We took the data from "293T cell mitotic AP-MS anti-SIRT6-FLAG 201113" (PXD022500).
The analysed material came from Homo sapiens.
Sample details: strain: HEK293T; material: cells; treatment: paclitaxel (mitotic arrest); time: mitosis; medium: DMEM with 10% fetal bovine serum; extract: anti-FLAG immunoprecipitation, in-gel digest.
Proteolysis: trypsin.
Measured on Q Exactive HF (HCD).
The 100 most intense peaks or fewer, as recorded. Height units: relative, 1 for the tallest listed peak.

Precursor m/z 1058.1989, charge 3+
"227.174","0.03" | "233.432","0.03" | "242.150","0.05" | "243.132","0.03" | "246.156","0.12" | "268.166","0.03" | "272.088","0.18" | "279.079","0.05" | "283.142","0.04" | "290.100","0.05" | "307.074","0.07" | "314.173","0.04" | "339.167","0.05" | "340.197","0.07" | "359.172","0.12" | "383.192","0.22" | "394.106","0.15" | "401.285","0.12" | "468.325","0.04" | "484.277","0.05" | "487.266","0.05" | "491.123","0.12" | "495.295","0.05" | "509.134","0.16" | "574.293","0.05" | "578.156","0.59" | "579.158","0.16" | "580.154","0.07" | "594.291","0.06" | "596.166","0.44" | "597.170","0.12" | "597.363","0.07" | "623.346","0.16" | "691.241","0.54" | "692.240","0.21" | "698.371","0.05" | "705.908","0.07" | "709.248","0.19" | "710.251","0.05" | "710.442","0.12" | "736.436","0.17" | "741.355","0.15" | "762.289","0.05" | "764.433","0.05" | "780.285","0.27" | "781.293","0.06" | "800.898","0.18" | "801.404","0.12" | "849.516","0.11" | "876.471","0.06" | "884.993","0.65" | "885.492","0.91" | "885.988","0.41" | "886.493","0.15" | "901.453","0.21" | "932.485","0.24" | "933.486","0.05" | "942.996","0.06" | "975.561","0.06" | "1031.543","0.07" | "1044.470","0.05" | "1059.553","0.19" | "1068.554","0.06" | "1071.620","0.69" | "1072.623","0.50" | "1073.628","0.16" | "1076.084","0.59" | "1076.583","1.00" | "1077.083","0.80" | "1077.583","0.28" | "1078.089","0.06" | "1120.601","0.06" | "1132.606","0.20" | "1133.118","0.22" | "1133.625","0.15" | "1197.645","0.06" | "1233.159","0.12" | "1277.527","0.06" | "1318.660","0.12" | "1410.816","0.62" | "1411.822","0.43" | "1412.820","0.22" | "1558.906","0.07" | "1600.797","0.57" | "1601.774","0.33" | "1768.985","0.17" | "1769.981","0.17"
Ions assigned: {"401.285": "y3 +IIR", "764.433": "y6 +TFD", "1071.620": "y9 +PPL", "1410.816": "y12 +PNK", "705.908": "y12^2", "1768.985": "y15 +PNF", "884.993": "y15^2", "1076.084": "y19^2", "307.074": "b2 +C(pyrocam)Y", "394.106": "b3 +S", "509.134": "b4 +D", "596.166": "b5 +S", "709.248": "b6 +L", "780.285": "b7 +A", "876.471": "y15-NH3^2", "491.123": "b4-H2O", "578.156": "b5-H2O", "691.241": "b6-H2O", "762.289": "b7-H2O", "279.079": "a2", "227.174": "int(II)", "243.132": "int(EI)", "268.166": "int(PAV)", "272.088": "int(SDS-H2O)", "290.100": "int(SDS)", "314.173": "int(LAE)", "340.197": "int(PNK)", "359.172": "int(PNF)", "383.192": "int(PAVD)", "487.266": "int(FPNK)", "594.291": "int(PAVDPN)", "579.158": "b5-H2O 13C", "597.170": "b5 13C", "692.240": "b6-H2O 13C", "710.251": "b6 13C", "781.293": "b7 13C", "885.492": "y15^2 13C", "885.988": "y15^2 13C2", "886.493": "y15^2 13C3", "1072.623": "y9 13C", "1073.628": "y9 13C2", "1076.583": "y19^2 13C", "1077.083": "y19^2 13C2", "1077.583": "y19^2 13C3", "1411.822": "y12 13C", "1412.820": "y12 13C2", "1769.981": "y15 13C"}
Candidate: C(pyrocam)YSDSLAEIPAVDPNFPNKPPLTFDIIR
ID confidence: 40%
Neutral mass: 3171.575 Da